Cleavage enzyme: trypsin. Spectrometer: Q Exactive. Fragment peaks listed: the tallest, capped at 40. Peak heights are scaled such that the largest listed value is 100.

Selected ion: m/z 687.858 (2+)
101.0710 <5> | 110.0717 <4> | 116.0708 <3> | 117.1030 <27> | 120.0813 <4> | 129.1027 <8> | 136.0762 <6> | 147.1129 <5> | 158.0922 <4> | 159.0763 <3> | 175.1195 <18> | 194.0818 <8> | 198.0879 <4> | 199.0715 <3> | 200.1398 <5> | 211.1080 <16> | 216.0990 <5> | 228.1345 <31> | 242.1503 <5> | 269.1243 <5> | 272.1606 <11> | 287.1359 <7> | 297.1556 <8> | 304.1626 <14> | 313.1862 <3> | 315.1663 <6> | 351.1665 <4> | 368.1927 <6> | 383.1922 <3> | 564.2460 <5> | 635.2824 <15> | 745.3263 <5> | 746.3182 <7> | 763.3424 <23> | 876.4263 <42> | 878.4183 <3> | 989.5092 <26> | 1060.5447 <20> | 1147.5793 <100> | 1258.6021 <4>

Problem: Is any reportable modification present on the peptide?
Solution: No, there is none to report.

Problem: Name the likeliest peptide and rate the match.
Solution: {"VQSALLQAMEER": "99%"}

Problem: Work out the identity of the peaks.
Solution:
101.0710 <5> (Imm-Q) | 110.0717 <4> (unassigned) | 116.0708 <3> (unassigned) | 117.1030 <27> (unassigned) | 120.0813 <4> (unassigned) | 129.1027 <8> (unassigned) | 136.0762 <6> (unassigned) | 147.1129 <5> (unassigned) | 158.0922 <4> (y1-NH3) | 159.0763 <3> (SA internal) | 175.1195 <18> (y1) | 194.0818 <8> (unassigned) | 198.0879 <4> (QS-H2O internal) | 199.0715 <3> (unassigned) | 200.1398 <5> (a2) | 211.1080 <16> (b2-NH3) | 216.0990 <5> (QS internal) | 228.1345 <31> (b2) | 242.1503 <5> (LQ internal) | 269.1243 <5> (unassigned) | 272.1606 <11> (SAL internal) | 287.1359 <7> (y2-NH3) | 297.1556 <8> (b3-H2O) | 304.1626 <14> (y2) | 313.1862 <3> (LQA internal) | 315.1663 <6> (b3) | 351.1665 <4> (unassigned) | 368.1927 <6> (b4-H2O) | 383.1922 <3> (unassigned) | 564.2460 <5> (y4) | 635.2824 <15> (y5) | 745.3263 <5> (y6-H2O) | 746.3182 <7> (y6-NH3) | 763.3424 <23> (y6) | 876.4263 <42> (y7) | 878.4183 <3> (unassigned) | 989.5092 <26> (y8) | 1060.5447 <20> (y9) | 1147.5793 <100> (y10) | 1258.6021 <4> (y11-NH3)

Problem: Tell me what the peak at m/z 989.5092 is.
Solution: You are looking at y8 at m/z 989.5092, which corresponds to the last 8 residues (LLQAMEER), charge 1+.

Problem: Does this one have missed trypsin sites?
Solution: Zero.

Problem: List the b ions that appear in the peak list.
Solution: b2 and b3.